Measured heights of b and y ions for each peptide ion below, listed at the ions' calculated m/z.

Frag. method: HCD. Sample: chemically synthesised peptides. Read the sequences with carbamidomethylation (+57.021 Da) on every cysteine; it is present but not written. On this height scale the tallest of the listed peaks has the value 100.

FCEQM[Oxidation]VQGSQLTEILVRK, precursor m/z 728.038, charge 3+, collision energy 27
147.113 8 y1
303.214 12 y2
308.106 65 b2
379.250 2 y6^2
402.282 10 y3
429.774 8 y7^2
437.149 18 b3
486.316 8 y8^2
515.366 22 y4
550.345 4 y9^2
565.208 9 b4
593.861 4 y10^2
622.372 31 y11^2
628.450 21 y5
686.401 35 y12^2
712.243 17 b5
735.936 38 y13^2
757.493 25 y6
809.453 39 y14^2
811.311 16 b6
858.541 51 y7
873.483 42 y15^2
938.004 100 y16^2
939.370 10 b7
971.625 17 y8
996.391 4 b8
1018.019 14 y17^2
1083.423 2 b9
1099.683 8 y9
1186.715 4 y10
1211.482 4 b10
1243.737 17 y11
1371.795 6 y12

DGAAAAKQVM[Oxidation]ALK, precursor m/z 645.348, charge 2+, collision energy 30
147.113 46 y1
173.056 32 b2
244.093 100 b3
260.197 26 y2
315.130 64 b4
331.234 21 y3
357.182 1 b8^2
386.167 46 b5
406.717 3 b9^2
417.249 5 y7^2
452.768 8 y8^2
457.204 22 b6
478.269 14 y4
480.234 25 b10^2
488.286 28 y9^2
515.753 14 b11^2
523.805 45 y10^2
559.324 17 y11^2
572.295 1 b12^2
577.338 11 y5
585.299 4 b7
587.834 60 y12^2
705.396 22 y6
713.358 11 b8
812.426 11 b9
833.491 28 y7
904.528 35 y8
959.461 5 b10
975.566 25 y9
1030.499 11 b11
1046.603 10 y10
1117.640 1 y11
1143.583 7 b12

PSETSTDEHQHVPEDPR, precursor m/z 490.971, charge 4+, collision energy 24
175.119 2 y1
185.092 3 b2
272.172 100 y2
307.151 21 y5^2
314.135 1 b3
356.685 2 y6^2
387.199 1 y3
415.199 3 y10^3
417.174 10 b11^3
450.197 11 b12^3
487.224 3 y12^3
492.699 1 b9^2
516.234 1 y13^3
516.241 1 y4
525.562 2 b14^3
549.917 1 y14^3
556.728 2 b10^2
563.904 89 b15^3
613.294 29 y5
621.942 3 y16^3
622.294 3 y10^2
625.258 45 b11^2
674.792 20 b12^2
679.808 2 y11^2
718.289 3 b7
730.332 1 y12^2
773.848 1 y13^2
787.840 2 b14^2
824.372 2 y14^2
1112.449 1 b10

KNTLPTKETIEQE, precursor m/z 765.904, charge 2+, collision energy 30
148.060 23 y1
243.145 37 b2
276.119 52 y2
344.193 22 b3
405.162 16 y3
456.761 2 b8^2
457.277 93 b4
507.285 9 b9^2
518.246 4 y4
537.769 1 y9^2
563.827 4 b10^2
628.348 15 b11^2
655.377 9 b6
692.378 32 b12^2
783.472 15 b7
876.431 9 y7
912.515 13 b8
977.479 5 y8
1013.563 16 b9
1074.531 100 y9
1126.647 29 b10
1187.615 9 y10
1255.689 33 b11
1288.663 8 y11
1402.706 7 y12

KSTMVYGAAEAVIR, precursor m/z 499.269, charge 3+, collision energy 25
175.119 16 y1
194.139 1 y3^2
216.134 1 b2
229.658 2 y4^2
288.203 23 y2
294.179 2 y5^2
329.698 12 y6^2
355.681 5 b6^2
365.216 2 y7^2
384.191 17 b7^2
387.271 41 y3
393.727 1 y8^2
419.710 11 b8^2
448.222 9 b4
455.229 4 b9^2
458.309 100 y4
475.259 6 y9^2
519.750 5 b10^2
547.291 54 b5
555.268 2 b11^2
587.351 97 y5
658.388 69 y6
684.353 1 y13^2
710.354 13 b6
729.425 14 y7
767.376 52 b7
786.447 39 y8
838.413 64 b8
909.450 29 b9
949.510 6 y9
1038.492 8 b10
1109.530 3 b11

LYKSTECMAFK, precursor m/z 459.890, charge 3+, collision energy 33
147.113 69 y1
183.113 2 y3^2
248.633 1 y4^2
277.155 8 b2
294.181 62 y2
297.168 1 b5^2
328.648 4 y5^2
361.690 1 b6^2
365.218 57 y3
405.250 2 b3
441.705 1 b7^2
496.259 43 y4
542.744 14 b9^2
551.257 57 y9^2
593.329 4 b5
632.789 24 y10^2
656.289 47 y5
722.372 6 b6
785.332 15 y6
882.403 7 b7
886.380 23 y7
973.412 100 y8
1101.507 3 y9

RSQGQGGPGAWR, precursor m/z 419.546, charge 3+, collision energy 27
175.119 38 y1
244.140 12 b2
279.143 14 b5^2
293.658 94 y5^2
307.654 26 b6^2
322.169 7 y6^2
361.198 9 y2
372.199 16 b3
413.202 17 b9^2
429.220 26 b4
432.235 9 y3
489.257 83 y4
557.279 12 b5
586.310 100 y5
614.300 13 b6
643.331 30 y6
671.322 45 b7
700.353 37 y7

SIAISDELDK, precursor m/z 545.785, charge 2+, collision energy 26
147.113 1 y1
201.123 38 b2
262.140 2 y2
272.160 24 b3
375.224 1 y3
385.245 3 b4
410.208 1 y7^2
445.727 2 y8^2
472.277 1 b5
502.269 1 y9^2
504.266 2 y4
619.293 4 y5
706.325 37 y6
716.346 1 b7
819.409 24 y7
890.447 100 y8
944.457 1 b9
1003.531 1 y9